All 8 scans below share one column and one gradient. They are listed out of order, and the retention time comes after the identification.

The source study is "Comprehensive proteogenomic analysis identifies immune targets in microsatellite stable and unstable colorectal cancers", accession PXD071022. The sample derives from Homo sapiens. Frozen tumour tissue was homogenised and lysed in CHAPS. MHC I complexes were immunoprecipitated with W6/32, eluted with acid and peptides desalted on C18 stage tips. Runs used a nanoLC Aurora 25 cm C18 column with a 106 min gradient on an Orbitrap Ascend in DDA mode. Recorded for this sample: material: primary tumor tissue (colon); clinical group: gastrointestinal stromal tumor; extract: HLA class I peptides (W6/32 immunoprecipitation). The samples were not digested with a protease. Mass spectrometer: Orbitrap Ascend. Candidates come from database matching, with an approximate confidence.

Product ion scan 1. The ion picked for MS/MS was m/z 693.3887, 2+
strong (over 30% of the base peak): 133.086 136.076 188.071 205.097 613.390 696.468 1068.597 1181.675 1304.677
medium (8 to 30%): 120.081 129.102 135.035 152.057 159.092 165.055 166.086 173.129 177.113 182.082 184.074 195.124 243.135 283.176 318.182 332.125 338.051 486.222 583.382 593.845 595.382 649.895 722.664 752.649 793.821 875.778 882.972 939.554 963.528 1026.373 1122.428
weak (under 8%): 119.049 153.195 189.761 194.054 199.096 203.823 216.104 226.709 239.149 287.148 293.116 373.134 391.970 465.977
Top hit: KIVEIINEELW (99%)
Peak labels: 205.097 [y1], 318.182 [y2], 583.382 [b5], 696.468 [b6], 939.554 [b8], 1068.597 [b9], 1181.675 [b10], 373.134 [NEE internal], 486.222 [INEE internal], 159.092 [immonium W]
Retention time: 108.6 min

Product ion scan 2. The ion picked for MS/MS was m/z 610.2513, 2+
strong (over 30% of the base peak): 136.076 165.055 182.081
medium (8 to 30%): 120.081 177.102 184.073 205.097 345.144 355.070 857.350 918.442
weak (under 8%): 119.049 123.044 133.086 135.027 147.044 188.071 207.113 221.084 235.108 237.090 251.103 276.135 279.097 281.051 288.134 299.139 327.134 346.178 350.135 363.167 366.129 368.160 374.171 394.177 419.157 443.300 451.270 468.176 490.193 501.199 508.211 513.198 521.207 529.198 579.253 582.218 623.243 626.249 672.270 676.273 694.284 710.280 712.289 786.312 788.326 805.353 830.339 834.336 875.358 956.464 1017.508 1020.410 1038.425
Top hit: GFASFSDYYY (99%)
Peak labels: 182.081 [y1], 345.144 [y2], 508.211 [y3], 623.243 [y4], 710.280 [y5], 857.350 [y6], 205.097 [b2], 276.135 [b3], 363.167 [b4], 712.289 [b7], 875.358 [b8], 1038.425 [b9], 327.134 [y2-H2O], 579.253 [b6-H2O], 694.284 [b7-H2O], 1020.410 [b9-H2O], 177.102 [a2], 207.113 [SF-CO internal], 235.108 [SF internal], 251.103 [DY-CO internal], 279.097 [DY internal], 350.135 [FSD internal], 366.129 [SDY internal], 513.198 [FSDY internal], 529.198 [SDYY internal], 120.081 [immonium F], 136.076 [immonium Y]
Retention time: 105.5 min

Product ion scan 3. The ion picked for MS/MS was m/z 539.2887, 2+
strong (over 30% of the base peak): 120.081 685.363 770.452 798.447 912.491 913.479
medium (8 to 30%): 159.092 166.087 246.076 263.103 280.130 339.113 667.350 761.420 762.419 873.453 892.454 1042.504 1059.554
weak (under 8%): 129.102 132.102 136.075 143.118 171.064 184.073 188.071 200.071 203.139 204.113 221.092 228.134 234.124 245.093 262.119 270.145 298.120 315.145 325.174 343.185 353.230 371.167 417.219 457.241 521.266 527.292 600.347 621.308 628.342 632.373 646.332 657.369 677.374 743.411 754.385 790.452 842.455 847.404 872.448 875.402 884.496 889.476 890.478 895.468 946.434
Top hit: RPVSSTGINF (99%)
Peak labels: 166.087 [y1], 280.130 [y2], 353.230 [b3], 527.292 [b5], 628.342 [b6], 685.363 [b7], 343.185 [b7^2], 798.447 [b8], 912.491 [b9], 262.119 [y2-H2O], 263.103 [y2-NH3], 667.350 [b7-H2O], 895.468 [b9-NH3], 600.347 [a6], 657.369 [a7], 770.452 [a8], 884.496 [a9], 228.134 [IN internal], 120.081 [immonium F]
Retention time: 61.5 min

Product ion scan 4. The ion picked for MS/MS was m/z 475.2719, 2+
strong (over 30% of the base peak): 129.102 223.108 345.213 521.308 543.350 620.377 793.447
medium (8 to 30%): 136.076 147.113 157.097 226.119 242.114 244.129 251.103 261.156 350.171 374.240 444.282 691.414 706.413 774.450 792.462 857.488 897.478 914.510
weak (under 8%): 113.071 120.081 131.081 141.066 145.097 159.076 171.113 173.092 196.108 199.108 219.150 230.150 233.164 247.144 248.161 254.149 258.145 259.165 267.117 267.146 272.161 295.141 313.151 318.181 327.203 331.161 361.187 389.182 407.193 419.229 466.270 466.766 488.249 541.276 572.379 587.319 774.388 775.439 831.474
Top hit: GVSYVVPTK (99%)
Peak labels: 147.113 [y1], 248.161 [y2], 345.213 [y3], 444.282 [y4], 543.350 [y5], 706.413 [y6], 793.447 [y7], 157.097 [b2], 244.129 [b3], 407.193 [b4], 230.150 [y2-H2O], 327.203 [y3-H2O], 775.439 [y7-H2O], 226.119 [b3-H2O], 389.182 [b4-H2O], 488.249 [b5-H2O], 587.319 [b6-H2O], 129.102 [a2], 466.270 [precursor-H2O^2], 171.113 [PT-CO internal], 199.108 [PT internal], 223.108 [SY-CO internal], 251.103 [SY internal], 350.171 [VSY internal], 136.076 [immonium Y]
Retention time: 44.1 min

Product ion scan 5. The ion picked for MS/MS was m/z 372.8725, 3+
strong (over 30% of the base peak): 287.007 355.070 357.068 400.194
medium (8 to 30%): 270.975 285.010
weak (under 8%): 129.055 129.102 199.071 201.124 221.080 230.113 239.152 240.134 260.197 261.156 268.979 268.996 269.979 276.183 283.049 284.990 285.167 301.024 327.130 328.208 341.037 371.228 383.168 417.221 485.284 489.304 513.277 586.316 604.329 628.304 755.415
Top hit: RQDIDTQKI (99%)
Peak labels: 260.197 [y2], 489.304 [y4], 604.329 [y5], 285.167 [b2], 400.194 [b3], 513.277 [b4], 628.304 [b5], 371.228 [y3-NH3], 586.316 [y5-H2O], 383.168 [b3-NH3], 485.284 [a4]
Retention time: 31.4 min

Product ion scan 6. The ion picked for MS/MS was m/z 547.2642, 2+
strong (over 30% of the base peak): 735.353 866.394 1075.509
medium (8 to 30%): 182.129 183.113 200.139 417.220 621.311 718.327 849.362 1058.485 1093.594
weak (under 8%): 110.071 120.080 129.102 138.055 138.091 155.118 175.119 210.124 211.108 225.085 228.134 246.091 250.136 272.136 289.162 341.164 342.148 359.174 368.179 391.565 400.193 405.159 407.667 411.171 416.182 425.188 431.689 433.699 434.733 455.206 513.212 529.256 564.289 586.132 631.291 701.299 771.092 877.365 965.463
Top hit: QVMNGFQNR (99%)
Peak labels: 175.119 [y1], 289.162 [y2], 417.220 [y3], 564.289 [y4], 621.311 [y5], 735.353 [y6], 368.179 [y6^2], 866.394 [y7], 433.699 [y7^2], 965.463 [y8], 228.134 [b2], 359.174 [b3], 272.136 [y2-NH3], 400.193 [y3-NH3], 718.327 [y6-NH3], 849.362 [y7-NH3], 425.188 [y7-NH3^2], 210.124 [b2-H2O], 211.108 [b2-NH3], 341.164 [b3-H2O], 342.148 [b3-NH3], 455.206 [b4-H2O], 513.212 [b5-NH3], 200.139 [a2], 246.091 [MN internal], 120.080 [immonium F]
Retention time: 38.8 min

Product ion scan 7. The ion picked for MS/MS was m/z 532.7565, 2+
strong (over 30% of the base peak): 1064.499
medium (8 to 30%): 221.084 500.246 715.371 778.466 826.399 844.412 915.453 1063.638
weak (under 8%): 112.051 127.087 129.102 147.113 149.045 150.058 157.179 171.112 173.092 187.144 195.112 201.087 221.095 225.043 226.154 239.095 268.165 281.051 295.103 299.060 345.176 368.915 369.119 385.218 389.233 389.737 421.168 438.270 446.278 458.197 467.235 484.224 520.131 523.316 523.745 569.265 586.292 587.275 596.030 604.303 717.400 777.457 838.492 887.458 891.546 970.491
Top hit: RIDDSKEAM (99%)
Peak labels: 150.058 [y1], 221.095 [y2], 385.218 [b3], 500.246 [b4], 587.275 [b5], 715.371 [b6], 844.412 [b7], 915.453 [b8], 569.265 [b5-H2O], 826.399 [b7-H2O], 887.458 [a8], 523.745 [precursor-H2O^2], 1064.499 [precursor], 345.176 [SKE internal]
Retention time: 21.2 min

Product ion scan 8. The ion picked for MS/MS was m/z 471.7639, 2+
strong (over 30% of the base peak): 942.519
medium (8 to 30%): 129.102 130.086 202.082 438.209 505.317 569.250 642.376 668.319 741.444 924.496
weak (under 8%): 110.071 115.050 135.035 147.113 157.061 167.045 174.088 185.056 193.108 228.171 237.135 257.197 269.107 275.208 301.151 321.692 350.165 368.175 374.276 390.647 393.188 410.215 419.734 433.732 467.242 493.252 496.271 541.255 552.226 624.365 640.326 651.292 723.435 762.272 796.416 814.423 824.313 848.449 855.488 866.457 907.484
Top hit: SNVHMVKK (99%)
Peak labels: 147.113 [y1], 275.208 [y2], 374.276 [y3], 505.317 [y4], 642.376 [y5], 321.692 [y5^2], 741.444 [y6], 855.488 [y7], 202.082 [b2], 301.151 [b3], 438.209 [b4], 569.250 [b5], 668.319 [b6], 796.416 [b7], 129.102 [y1-H2O], 130.086 [y1-NH3], 257.197 [y2-H2O], 419.734 [y7-NH3^2], 185.056 [b2-NH3], 552.226 [b5-NH3], 651.292 [b6-NH3], 174.088 [a2], 410.215 [a4], 541.255 [a5], 640.326 [a6], 942.519 [precursor], 228.171 [VK internal], 237.135 [VH internal], 269.107 [HM internal], 368.175 [VHM internal], 467.242 [VHMV internal], 496.271 [HMVK internal], 110.071 [immonium H]
Retention time: 11.4 min